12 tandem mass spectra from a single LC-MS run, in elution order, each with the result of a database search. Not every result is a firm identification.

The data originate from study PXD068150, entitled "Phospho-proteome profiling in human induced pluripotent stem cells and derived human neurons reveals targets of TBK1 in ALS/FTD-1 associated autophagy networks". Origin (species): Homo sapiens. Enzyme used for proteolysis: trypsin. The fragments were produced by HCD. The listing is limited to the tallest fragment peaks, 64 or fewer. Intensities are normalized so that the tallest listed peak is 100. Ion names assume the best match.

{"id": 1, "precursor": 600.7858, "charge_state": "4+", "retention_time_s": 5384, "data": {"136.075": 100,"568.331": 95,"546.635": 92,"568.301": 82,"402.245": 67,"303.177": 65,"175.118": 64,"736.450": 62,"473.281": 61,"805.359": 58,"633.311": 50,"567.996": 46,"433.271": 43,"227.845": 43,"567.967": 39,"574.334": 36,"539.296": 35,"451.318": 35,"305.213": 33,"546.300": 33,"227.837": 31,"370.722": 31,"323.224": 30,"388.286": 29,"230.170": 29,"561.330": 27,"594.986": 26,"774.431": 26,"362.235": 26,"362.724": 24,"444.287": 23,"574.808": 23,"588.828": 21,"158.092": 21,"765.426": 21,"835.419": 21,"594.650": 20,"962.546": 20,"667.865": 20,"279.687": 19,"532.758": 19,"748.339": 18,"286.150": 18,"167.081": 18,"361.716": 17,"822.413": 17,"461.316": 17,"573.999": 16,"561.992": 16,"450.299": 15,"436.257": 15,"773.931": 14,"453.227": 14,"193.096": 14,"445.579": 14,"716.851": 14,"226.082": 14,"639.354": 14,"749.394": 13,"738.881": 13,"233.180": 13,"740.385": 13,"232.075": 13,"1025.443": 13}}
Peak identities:
ion	m/z
imm Y	136.075
y1-NH3	158.092
y1	175.118
y3-NH3	286.150
y3	303.177
whole tag	305.213
b1	362.235
y4	402.245
b2	433.271
b6^2	436.257
y5	473.281
b8-H3PO4^2	539.296
b3	561.330
b9-H3PO4^2	588.828
y6	633.311
b10-H3PO4^2	639.354
b11-H3PO4^2	667.865
b11^2	716.851
y7	748.339
b12-H3PO4^2	749.394
y8	805.359
b14-H3PO4^2	835.419
y10	1025.443
Rank 1: (+304.21)-GAQPGRHS(+79.97)VTGYGDC(+57.02)AVGAR (prob. 98%)

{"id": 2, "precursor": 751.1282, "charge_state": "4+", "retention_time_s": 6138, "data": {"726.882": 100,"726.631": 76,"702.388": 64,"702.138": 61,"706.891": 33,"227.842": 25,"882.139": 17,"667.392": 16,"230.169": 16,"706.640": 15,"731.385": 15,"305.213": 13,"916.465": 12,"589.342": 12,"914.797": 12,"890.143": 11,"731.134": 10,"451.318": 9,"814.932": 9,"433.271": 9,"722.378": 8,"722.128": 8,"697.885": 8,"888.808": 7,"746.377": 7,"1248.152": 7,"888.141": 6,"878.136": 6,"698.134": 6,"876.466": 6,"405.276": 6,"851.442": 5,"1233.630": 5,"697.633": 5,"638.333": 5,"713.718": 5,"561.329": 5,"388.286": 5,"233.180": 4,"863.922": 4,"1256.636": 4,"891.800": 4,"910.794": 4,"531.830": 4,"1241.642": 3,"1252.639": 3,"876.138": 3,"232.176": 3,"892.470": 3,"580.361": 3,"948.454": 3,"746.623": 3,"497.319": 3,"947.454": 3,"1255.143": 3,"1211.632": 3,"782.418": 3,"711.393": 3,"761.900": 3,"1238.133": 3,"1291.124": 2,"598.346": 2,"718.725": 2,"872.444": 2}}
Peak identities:
ion	m/z
whole tag	305.213
a1	405.276
b1	433.271
y1	451.318
b3^2	497.319
b4-H3PO4^2	531.830
b2	561.329
y2	580.361
b5-H3PO4^2	589.342
b5^2	638.333
y3	667.392
y7-H3PO4^2	706.891
parent-H3PO4^4	726.631
parent-H3PO4^4 iso1	726.882
parent-H2O^4	746.623
b8-H3PO4^2	761.900
y4	782.418
y9-H3PO4^2	814.932
y5-H3PO4	851.442
y9^2	863.922
y10-H3PO4^2	872.444
Rank 1: (+304.21)-QQK(+304.21)S(+79.97)DSEEK(+304.21)S(+79.97)DSEK(+304.21) (prob. 98%)

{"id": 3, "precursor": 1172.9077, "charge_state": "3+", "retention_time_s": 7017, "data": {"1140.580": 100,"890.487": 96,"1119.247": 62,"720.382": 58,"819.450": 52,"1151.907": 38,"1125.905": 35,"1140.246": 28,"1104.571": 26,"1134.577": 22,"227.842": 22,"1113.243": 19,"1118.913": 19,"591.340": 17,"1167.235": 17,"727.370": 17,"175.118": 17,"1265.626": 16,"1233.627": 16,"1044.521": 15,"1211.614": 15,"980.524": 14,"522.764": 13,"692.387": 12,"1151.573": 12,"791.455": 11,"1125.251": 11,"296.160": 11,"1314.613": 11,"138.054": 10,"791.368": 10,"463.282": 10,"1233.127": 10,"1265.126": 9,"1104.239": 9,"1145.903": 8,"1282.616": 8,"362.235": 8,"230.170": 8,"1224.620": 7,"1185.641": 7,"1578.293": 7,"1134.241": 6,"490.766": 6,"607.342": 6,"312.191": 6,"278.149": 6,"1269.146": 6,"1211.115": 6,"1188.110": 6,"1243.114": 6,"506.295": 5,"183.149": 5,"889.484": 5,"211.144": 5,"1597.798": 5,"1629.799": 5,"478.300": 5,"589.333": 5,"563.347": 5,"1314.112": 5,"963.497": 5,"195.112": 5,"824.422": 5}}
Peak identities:
ion	m/z
y1	175.118
int(PPT-H2O)	278.149
int(PPT)	296.160
int(TPL)	312.191
b1	362.235
b2	463.282
y9-CH4SO^2	490.766
int(PPTPL)	506.295
y9^2	522.764
a3	563.347
b3	591.340
int(PPTPLT)	607.342
a4	692.387
b4	720.382
y7-CH4SO	727.370
y7	791.368
a5	791.455
b5	819.450
b6	890.487
y9-CH4SO	980.524
y9	1044.521
parent-H3PO4^3	1140.246
parent-H3PO4^3 iso1	1140.580
parent-CH4SO^3	1151.573
parent-CH4SO^3 iso1	1151.907
parent-NH3^3	1167.235
b9	1185.641
b21-H3PO4^2	1188.110
y24-H3PO4^2	1265.126
y24-H3PO4^2 iso1	1265.626
y24^2	1314.112
y24^2 iso1	1314.613
Rank 1: (+304.21)-GTQEVAPPTPLTPTSHTANTS(+79.97)PRPVSGM(+15.99)ER (prob. 75%)

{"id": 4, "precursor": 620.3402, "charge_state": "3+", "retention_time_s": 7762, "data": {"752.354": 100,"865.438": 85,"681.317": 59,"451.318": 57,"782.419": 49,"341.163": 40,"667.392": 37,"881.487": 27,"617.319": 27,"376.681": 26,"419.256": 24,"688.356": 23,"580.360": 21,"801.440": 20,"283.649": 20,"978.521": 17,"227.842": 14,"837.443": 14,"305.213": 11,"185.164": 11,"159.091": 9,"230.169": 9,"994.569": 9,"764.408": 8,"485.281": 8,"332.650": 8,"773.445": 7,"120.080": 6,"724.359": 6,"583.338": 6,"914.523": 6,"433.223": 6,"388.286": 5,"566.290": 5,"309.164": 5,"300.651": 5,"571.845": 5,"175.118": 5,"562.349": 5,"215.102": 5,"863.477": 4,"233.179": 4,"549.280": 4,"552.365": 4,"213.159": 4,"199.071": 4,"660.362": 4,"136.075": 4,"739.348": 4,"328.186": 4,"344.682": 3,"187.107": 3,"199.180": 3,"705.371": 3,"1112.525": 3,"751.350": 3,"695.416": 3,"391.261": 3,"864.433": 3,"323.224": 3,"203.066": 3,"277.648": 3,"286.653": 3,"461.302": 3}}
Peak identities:
ion	m/z
int(IV-CO)	185.164
int(VD-CO)	187.107
int(DS)	203.066
int(IV)	213.159
int(VD)	215.102
whole tag	305.213
int(IVD)	328.186
a1	391.261
b1	419.256
y1	451.318
y2-H2O	562.349
b2	566.290
y2	580.360
b3-CH4SO	617.319
y3	667.392
b3	681.317
b4-CH4SO	688.356
a4	724.359
b4	752.354
y4-H2O	764.408
y4	782.419
b5-CH4SO	801.440
a5	837.443
y5-H2O	863.477
b5	865.438
y5	881.487
b6-CH4SO	914.523
b6	978.521
y6	994.569
Rank 1: (+304.21)-NM(+15.99)DAIIVDSEK(+304.21) (prob. 99%)

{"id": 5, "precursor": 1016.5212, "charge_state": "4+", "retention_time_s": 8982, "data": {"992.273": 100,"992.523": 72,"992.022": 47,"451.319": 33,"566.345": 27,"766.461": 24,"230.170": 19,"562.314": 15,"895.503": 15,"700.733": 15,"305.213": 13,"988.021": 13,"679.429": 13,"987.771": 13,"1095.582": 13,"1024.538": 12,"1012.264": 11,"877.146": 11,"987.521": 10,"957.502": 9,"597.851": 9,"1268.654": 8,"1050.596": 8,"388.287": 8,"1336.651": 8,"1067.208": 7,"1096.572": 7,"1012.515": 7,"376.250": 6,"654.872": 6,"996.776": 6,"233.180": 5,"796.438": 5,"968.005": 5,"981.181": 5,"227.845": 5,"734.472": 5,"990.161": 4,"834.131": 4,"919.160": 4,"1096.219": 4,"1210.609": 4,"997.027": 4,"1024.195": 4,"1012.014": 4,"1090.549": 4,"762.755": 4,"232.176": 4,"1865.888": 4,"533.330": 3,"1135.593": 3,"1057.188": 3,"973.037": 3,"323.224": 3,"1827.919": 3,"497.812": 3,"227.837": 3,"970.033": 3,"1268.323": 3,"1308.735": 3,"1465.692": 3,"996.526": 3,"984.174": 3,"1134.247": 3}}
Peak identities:
ion	m/z
whole tag	305.213
b1	376.250
y1	451.319
b4^2	497.812
b5^2	533.330
b3	562.314
y2	566.345
b6^2	597.851
b8^2	654.872
y3	679.429
b12^3	700.733
b14^3	762.755
y4	766.461
b15^3	796.438
b16^3	834.131
b17^3	877.146
y5	895.503
b20^3	990.161
parent-H3PO4^4	992.022
parent-H3PO4^4 iso1	992.273
parent-H3PO4^4 iso2	992.523
parent-H2O^4	1012.014
parent-NH3^4	1012.264
parent-NH3^4 iso1	1012.515
y6	1024.538
b12^2	1050.596
y7	1095.582
y8	1210.609
b8	1308.735
y10-H3PO4	1336.651
y11-H3PO4	1465.692
y15-H3PO4	1865.888
Rank 1: (+304.21)-AADK(+304.21)AEGGPFK(+304.21)DGETLEGS(+79.97)DAEESLDK(+304.21) (prob. 90%); (+304.21)-AADK(+304.21)AEGGPFK(+304.21)DGET(+79.97)LEGSDAEESLDK(+304.21) (prob. 5%)

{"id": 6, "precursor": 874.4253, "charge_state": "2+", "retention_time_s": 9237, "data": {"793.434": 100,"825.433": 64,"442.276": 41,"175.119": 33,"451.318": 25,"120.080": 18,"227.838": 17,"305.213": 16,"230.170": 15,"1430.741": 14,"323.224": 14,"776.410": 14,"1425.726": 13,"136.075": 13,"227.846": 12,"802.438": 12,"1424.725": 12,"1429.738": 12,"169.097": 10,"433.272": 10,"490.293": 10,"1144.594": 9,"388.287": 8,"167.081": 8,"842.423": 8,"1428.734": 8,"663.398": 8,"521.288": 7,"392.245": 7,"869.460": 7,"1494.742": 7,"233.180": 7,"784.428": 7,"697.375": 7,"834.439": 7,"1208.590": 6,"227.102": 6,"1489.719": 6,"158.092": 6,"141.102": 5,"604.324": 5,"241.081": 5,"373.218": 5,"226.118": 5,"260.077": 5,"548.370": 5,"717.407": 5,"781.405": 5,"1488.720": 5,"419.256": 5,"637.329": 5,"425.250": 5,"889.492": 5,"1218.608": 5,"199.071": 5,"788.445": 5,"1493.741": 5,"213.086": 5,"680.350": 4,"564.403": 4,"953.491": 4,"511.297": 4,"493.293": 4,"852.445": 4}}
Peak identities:
ion	m/z
y1-NH3	158.092
y1	175.119
whole tag	305.213
b1	392.245
y4-NH3	425.250
y4	442.276
a2	493.293
y5-H3PO4	511.297
b2	521.288
b3-CH4SO	604.324
y6-H3PO4	697.375
b4-CH4SO	717.407
b4	781.405
b5-CH4SO	788.445
parent-H3PO4^2	825.433
b5-H2O	834.439
parent-CH4SO^2	842.423
b5	852.445
y8-H3PO4	869.460
b6-CH4SO	889.492
b6	953.491
b8-H3PO4	1208.590
Rank 1: (+304.21)-SEM(+15.99)IATWS(+79.97)PAVR (prob. 99%)

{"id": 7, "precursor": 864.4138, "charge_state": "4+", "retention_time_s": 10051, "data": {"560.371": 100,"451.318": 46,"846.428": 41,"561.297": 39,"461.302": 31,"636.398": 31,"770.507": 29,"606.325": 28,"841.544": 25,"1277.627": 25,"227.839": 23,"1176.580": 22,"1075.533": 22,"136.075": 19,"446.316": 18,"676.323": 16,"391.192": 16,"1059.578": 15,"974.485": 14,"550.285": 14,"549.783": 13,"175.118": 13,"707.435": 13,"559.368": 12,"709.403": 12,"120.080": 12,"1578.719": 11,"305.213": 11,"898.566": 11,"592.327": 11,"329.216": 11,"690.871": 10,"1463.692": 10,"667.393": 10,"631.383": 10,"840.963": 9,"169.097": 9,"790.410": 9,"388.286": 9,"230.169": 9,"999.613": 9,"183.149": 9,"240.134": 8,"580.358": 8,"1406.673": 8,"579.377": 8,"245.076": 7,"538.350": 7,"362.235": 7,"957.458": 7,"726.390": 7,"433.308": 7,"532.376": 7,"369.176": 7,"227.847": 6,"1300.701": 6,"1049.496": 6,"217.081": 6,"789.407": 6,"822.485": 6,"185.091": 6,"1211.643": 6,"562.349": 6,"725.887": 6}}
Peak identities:
ion	m/z
imm Y	136.075
int(PAA)	240.134
whole tag	305.213
int(PAAE)	369.176
y1-H2O	433.308
y1	451.318
b7^2	549.783
b7^2 iso1	550.285
y2-NH3	562.349
y2	579.377
b8^2	606.325
b3-H3PO4	631.383
y3	636.398
y4	707.435
b11^2	725.887
b11^2 iso1	726.390
b12^2	790.410
y7-NH3	1049.496
b8	1211.643
Rank 1: (+304.21)-RS(+79.97)TGVVNIPAAEC(+57.02)LDEYEDDEAGQK(+304.21) (prob. 50%); (+304.21)-RST(+79.97)GVVNIPAAEC(+57.02)LDEYEDDEAGQK(+304.21) (prob. 40%)

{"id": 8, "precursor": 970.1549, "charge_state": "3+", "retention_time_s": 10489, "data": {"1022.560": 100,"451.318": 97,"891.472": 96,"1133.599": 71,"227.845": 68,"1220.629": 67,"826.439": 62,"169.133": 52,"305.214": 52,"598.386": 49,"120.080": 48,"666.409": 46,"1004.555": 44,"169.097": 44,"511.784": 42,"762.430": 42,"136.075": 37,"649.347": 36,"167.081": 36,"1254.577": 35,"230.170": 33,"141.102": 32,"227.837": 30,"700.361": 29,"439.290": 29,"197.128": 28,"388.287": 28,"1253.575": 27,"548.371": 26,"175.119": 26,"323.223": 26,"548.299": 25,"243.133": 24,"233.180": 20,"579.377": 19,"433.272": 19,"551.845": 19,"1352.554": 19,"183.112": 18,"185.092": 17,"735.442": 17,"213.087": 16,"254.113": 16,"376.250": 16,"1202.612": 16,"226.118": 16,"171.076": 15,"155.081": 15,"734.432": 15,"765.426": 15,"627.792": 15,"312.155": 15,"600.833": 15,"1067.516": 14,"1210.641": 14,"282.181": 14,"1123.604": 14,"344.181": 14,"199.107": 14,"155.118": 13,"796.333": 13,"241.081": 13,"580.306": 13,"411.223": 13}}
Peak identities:
ion	m/z
int(SP-H2O)	167.081
int(PV-CO)	169.133
int(SP)	185.092
int(PV)	197.128
int(TP)	199.107
int(LE)	243.133
whole tag	305.214
int(TLE)	344.181
b1	433.272
y1	451.318
y6^2	511.784
b2	548.299
y2	579.377
b3	649.347
y3	666.409
a4	734.432
b4	762.430
y4	826.439
b5	891.472
b6	1004.555
y6	1022.560
y7	1123.604
b7	1133.599
b8-H2O	1202.612
y8	1210.641
b8	1220.629
Rank 1: (+304.21)-QDTLELESPS(+79.97)LTSTPVC(+57.02)SQK(+304.21) (prob. 50%); (+304.21)-QDTLELESPSLT(+79.97)STPVC(+57.02)SQK(+304.21) (prob. 35%); (+304.21)-QDTLELES(+79.97)PSLTSTPVC(+57.02)SQK(+304.21) (prob. 10%)

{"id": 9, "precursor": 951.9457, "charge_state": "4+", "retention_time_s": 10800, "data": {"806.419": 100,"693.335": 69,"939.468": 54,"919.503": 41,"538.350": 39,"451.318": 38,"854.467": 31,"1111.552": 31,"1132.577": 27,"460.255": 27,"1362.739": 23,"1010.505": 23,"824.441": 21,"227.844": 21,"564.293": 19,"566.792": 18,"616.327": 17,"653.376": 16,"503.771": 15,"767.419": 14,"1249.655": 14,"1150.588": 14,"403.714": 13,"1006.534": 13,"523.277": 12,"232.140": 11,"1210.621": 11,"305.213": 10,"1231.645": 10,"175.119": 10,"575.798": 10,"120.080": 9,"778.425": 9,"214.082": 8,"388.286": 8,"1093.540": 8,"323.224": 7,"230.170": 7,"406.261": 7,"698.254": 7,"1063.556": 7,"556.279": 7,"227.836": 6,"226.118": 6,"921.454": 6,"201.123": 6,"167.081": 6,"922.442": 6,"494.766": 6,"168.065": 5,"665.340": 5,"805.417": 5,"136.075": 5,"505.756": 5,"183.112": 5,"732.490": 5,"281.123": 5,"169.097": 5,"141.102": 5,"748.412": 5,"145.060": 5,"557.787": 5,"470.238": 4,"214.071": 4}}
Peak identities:
ion	m/z
int(SG)	145.060
int(LS-H2O)	183.112
int(LS)	201.123
whole tag	305.213
y1	451.318
y2	538.350
b3	564.293
y3	653.376
a4	665.340
b4	693.335
y4	767.419
a5	778.425
b5	806.419
y5	824.441
b6	919.503
y6-NH3	921.454
b7	1006.534
b8	1063.556
y8-NH3	1093.540
b9-H2O	1132.577
b9	1150.588
b10-H2O	1231.645
b10	1249.655
b11	1362.739
Rank 1: (+304.21)-GSDELLSGSVLSS(+79.97)PNSNM(+15.99)SSM(+15.99)VVTANGNDSK(+304.21) (prob. 50%); (+304.21)-GSDELLSGSVLSSPNS(+79.97)NM(+15.99)SSM(+15.99)VVTANGNDSK(+304.21) (prob. 10%); (+304.21)-GSDELLSGSVLSSPNSNM(+15.99)S(+79.97)SM(+15.99)VVTANGNDSK(+304.21) (prob. 10%); (+304.21)-GSDELLSGSVLSSPNSNM(+15.99)SS(+79.97)M(+15.99)VVTANGNDSK(+304.21) (prob. 10%)

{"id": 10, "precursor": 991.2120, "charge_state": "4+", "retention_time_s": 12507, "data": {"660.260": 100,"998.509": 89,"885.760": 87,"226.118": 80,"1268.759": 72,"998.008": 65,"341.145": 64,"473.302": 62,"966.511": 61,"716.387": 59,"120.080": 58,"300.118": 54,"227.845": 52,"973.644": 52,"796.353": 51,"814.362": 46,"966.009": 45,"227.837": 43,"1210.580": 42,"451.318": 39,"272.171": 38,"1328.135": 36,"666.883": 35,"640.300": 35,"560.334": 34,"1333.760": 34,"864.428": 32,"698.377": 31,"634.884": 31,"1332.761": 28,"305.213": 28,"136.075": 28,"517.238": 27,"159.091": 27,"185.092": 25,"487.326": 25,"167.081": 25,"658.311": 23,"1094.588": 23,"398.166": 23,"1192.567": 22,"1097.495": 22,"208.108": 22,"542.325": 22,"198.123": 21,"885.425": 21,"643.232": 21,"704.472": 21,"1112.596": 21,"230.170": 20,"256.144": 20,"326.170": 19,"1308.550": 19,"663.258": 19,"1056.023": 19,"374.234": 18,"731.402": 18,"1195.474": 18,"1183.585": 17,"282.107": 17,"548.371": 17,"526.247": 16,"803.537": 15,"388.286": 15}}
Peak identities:
ion	m/z
imm F	120.080
imm Y	136.075
imm W	159.091
y2	272.171
int(DPS-H2O)	282.107
int(DPS)	300.118
whole tag	305.213
int(PQD)	341.145
int(PQDG)	398.166
b2-H3PO4	473.302
y6^2	487.326
b3-H3PO4	560.334
y9-CH4SO^2	634.884
b3-H2O	640.300
b3	658.311
int(PQDGFD)	660.260
int(PSDYAE)	663.258
y9^2	666.883
y3	704.472
y10^2	731.402
y4	803.537
b5-H3PO4	814.362
y21^3	885.425
y15-CH4SO^2	966.009
y15-CH4SO^2 iso1	966.511
y6	973.644
y15^2	998.008
y15^2 iso1	998.509
b7-H3PO4	1097.495
b7	1195.474
b8-H3PO4	1210.580
y9-CH4SO	1268.759
b8	1308.550
y9	1332.761
y9 iso1	1333.760
Rank 1: (+304.21)-S(+79.97)VSSS(+79.97)PWLPQDGFDPSDYAEPM(+15.99)DAVVK(+304.21)PR (prob. 60%); (+304.21)-S(+79.97)VSS(+79.97)SPWLPQDGFDPSDYAEPM(+15.99)DAVVK(+304.21)PR (prob. 25%)

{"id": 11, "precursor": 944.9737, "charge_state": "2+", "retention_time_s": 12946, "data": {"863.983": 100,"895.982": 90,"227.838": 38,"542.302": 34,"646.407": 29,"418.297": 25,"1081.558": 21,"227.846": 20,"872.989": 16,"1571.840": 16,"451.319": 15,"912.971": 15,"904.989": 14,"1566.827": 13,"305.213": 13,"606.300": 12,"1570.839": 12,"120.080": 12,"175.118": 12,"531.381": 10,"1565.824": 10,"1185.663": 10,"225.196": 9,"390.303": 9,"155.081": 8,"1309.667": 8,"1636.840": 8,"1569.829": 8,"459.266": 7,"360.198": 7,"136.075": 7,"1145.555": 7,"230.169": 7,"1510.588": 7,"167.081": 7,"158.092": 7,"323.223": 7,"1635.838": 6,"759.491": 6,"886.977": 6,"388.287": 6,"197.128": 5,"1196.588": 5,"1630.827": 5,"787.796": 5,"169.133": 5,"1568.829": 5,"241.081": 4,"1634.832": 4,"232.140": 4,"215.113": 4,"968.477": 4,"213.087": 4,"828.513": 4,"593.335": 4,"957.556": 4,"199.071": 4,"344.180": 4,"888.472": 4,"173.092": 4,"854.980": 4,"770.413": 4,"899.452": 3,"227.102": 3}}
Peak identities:
ion	m/z
y1-NH3	158.092
y1	175.118
y2-NH3	215.113
y2	232.140
whole tag	305.213
y4	360.198
a1	390.303
b1	418.297
y5	459.266
b2	531.381
y6-CH4SO	542.302
y6	606.300
b3	646.407
b4	759.491
y8-CH4SO	770.413
b5-H3PO4	828.513
parent-H3PO4^2	895.982
y9-CH4SO	899.452
parent-CH4SO^2	912.971
b6-H3PO4	957.556
y11-H3PO4	1145.555
b8-H3PO4	1185.663
Rank 1: (+304.21)-LLDIS(+79.97)ELDM(+15.99)VGAGR (prob. 99%)

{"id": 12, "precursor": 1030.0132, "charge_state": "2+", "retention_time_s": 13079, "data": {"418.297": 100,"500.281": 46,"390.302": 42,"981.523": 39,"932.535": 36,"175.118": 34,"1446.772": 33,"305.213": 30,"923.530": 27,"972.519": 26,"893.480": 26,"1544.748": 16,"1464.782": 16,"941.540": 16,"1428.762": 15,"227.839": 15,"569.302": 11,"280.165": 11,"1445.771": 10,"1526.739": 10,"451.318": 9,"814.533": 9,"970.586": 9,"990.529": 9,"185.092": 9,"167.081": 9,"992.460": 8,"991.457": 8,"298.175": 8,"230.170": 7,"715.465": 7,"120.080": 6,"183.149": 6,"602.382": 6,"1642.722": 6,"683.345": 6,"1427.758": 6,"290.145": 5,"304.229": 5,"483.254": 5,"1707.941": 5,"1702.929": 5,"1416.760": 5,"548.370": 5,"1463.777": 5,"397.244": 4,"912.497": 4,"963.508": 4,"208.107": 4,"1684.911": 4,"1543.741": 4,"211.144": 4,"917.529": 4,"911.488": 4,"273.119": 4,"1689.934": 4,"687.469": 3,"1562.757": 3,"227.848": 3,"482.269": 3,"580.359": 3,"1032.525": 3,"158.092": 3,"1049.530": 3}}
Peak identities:
ion	m/z
y1-NH3	158.092
int(PS-H2O)	167.081
y1	175.118
int(PL-CO)	183.149
int(PS)	185.092
int(PL)	211.144
y2-NH3	273.119
int(PSI-H2O)	280.165
y2	290.145
int(PSI)	298.175
whole tag	305.213
a1	390.302
int(PSIV)	397.244
b1	418.297
y4-H2O	482.269
y4-NH3	483.254
y4	500.281
y5-H3PO4	569.302
b3	602.382
y6-H3PO4	683.345
a4	687.469
b4	715.465
b5	814.533
y8-H3PO4	893.480
b7-H3PO4	970.586
y8	991.457
y8 iso1	992.460
y14-H3PO4	1543.741
Rank 1: (+304.21)-IPSIVSS(+79.97)PLNS(+79.97)PLDR (prob. 70%); (+304.21)-IPSIVS(+79.97)SPLNS(+79.97)PLDR (prob. 30%)